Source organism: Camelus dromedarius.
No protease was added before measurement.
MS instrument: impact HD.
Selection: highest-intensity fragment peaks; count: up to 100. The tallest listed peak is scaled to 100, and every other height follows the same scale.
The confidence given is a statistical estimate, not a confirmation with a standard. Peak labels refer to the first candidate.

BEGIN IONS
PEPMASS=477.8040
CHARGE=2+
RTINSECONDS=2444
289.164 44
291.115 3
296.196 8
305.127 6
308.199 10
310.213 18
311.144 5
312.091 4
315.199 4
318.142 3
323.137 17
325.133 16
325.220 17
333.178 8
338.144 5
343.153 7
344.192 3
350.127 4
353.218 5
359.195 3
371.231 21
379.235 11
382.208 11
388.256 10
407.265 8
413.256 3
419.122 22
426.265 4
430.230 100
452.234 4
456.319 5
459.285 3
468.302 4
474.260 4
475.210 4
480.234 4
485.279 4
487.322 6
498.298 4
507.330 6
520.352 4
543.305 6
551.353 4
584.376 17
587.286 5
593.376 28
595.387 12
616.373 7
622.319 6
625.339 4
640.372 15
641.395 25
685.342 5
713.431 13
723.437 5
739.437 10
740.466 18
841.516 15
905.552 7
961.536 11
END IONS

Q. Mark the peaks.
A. 388.256 y3, 487.322 y4, 584.376 y5, 641.395 y6, 740.466 y7, 841.516 y8, 371.231 b4, 723.437 y7-NH3, 296.196 b3-H2O, 353.218 b4-H2O, 382.208 int GPVQ

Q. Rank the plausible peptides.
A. ITVGPVQKL, 99%